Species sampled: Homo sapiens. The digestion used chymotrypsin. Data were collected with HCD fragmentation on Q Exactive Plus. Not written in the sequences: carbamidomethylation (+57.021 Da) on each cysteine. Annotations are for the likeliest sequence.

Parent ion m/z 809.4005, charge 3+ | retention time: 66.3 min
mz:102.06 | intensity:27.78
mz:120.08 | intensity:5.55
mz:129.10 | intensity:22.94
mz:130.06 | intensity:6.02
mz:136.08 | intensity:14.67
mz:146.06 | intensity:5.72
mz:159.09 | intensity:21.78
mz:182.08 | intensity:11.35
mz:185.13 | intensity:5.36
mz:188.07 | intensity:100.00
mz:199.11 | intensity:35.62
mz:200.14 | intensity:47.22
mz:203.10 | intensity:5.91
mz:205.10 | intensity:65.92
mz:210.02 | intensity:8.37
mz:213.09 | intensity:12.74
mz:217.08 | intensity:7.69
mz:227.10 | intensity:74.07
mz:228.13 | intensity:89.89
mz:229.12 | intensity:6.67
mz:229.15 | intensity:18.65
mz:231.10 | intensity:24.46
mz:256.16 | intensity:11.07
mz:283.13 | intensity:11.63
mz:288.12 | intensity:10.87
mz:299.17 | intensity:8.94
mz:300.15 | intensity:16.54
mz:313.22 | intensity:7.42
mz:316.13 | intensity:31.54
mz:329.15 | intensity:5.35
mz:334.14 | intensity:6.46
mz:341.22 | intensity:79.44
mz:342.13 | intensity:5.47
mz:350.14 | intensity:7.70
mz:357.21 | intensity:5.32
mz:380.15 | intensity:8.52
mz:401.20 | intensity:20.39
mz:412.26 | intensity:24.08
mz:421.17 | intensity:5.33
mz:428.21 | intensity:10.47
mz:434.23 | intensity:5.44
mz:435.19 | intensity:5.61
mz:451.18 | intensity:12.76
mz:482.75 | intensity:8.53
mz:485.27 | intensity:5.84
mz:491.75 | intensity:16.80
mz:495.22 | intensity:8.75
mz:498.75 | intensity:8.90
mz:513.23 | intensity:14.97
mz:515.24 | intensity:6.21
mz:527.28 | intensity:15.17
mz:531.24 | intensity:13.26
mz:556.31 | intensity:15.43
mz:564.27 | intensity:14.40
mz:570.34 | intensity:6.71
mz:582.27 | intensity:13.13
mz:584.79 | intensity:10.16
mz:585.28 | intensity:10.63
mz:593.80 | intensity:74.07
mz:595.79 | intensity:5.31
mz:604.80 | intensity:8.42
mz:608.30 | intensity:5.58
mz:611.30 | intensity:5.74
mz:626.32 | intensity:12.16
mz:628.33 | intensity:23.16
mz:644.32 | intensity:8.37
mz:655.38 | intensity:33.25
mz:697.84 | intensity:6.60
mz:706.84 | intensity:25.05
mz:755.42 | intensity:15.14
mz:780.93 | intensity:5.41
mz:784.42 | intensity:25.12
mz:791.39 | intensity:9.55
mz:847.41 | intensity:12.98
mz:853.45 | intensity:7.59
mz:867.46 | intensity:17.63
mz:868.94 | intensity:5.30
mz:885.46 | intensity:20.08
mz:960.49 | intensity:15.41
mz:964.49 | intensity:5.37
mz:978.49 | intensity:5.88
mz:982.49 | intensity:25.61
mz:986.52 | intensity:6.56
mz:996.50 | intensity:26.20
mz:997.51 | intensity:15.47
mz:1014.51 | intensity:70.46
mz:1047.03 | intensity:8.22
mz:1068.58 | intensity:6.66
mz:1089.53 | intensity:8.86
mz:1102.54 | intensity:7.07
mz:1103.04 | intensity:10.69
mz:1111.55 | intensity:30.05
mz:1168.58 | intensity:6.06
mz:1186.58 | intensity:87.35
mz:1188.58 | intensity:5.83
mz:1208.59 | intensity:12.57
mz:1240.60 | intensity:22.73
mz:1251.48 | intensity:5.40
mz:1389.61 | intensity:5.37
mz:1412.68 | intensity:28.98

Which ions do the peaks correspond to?
102.06 immonium E
159.09 immonium W
205.10 y1
299.17 internal QAV
300.15 internal AVE
316.13 y2-H2O
329.15 internal EQA
334.14 y2
357.21 b3
401.20 internal AVET
428.21 internal VEQA
434.23 b8-H2O^2+
435.19 y3
485.27 b4
498.75 b9-H2O^2+
556.31 b5
584.79 y9-H2O^2+
585.28 y9-NH3^2+
593.80 y9^2+
655.38 b6
697.84 y11-H2O^2+
706.84 y11^2+
784.42 b7
847.41 y6
867.46 b8-H2O
885.46 b8
960.49 y7
986.52 a9
996.50 b17^2+
1014.51 b9
1047.03 b18^2+
1089.53 y8
1102.54 b19-H2O^2+
1103.04 b19-NH3^2+
1168.58 y9-H2O
1186.58 y9
1240.60 b11
1412.68 y11

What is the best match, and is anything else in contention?
1) KVEQAVETEPEPELRQQTEW - 0.99

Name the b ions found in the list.
b3, b4, b5, b6, b7, b8, b9, b11, b17 and b18.